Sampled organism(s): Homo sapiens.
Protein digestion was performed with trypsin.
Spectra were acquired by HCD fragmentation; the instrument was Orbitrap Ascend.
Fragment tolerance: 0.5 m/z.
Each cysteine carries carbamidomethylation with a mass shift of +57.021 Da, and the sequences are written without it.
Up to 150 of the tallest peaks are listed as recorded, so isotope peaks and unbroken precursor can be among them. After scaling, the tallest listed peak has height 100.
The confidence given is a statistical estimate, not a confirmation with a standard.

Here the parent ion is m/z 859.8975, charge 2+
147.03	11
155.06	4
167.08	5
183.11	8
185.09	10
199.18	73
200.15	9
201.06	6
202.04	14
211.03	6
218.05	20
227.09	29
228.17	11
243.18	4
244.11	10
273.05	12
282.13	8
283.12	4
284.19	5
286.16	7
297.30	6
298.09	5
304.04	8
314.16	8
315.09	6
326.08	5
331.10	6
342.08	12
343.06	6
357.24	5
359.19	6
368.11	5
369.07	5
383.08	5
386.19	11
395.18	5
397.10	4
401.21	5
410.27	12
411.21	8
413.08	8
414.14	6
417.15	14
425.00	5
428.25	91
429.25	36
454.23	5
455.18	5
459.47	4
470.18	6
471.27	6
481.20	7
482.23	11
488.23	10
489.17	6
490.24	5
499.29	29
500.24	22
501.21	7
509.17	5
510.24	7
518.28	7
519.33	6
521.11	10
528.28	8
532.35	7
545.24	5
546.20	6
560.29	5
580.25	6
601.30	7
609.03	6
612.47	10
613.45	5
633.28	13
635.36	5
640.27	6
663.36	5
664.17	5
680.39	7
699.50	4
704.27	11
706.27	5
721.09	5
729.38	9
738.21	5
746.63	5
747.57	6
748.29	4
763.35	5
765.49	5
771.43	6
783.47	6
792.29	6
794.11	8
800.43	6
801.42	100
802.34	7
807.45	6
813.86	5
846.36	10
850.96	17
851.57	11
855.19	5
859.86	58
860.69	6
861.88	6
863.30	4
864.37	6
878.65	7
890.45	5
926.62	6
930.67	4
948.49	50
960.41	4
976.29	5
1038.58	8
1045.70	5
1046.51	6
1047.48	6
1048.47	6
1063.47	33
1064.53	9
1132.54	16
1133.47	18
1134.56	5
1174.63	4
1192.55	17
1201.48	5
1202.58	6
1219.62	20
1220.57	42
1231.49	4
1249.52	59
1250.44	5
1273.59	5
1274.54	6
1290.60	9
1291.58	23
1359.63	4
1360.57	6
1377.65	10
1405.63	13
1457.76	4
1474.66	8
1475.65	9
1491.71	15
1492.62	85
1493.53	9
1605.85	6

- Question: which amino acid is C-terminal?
  R, that is, arginine.

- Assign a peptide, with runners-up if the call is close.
  1) ILDQGEDFPASEMTR(+10.01): 0.99

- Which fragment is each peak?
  {"801.42": "y7", "1492.62": "y13", "199.18": "a2", "1249.52": "y11", "948.49": "y8", "1063.47": "y9", "227.09": "b2", "499.29": "a5", "850.96": "parent-18^2+", "1192.55": "y10", "417.15": "y3", "633.28": "y5", "1405.63": "a13", "342.08": "b3", "704.27": "y6", "185.09": "y1", "1377.65": "y12", "1064.53": "y9 M+1", "1493.53": "y13 M+1", "1475.65": "y13-17", "314.16": "a3", "528.28": "y4-18", "1474.66": "y13-18", "510.24": "b5-17", "802.34": "y7 M+1", "286.16": "y2", "1360.57": "y12-17", "1046.51": "y9-17", "470.18": "b4", "546.20": "y4", "771.43": "b7", "1274.54": "a12", "509.17": "b5-18", "890.45": "a8", "1250.44": "y11 M+1", "167.08": "y1-18", "1359.63": "y12-18", "1231.49": "y11-18"}

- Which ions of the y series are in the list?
  y1, y2, y3, y4, y5, y6, y7, y8, y9, y10, y11, y12 and y13.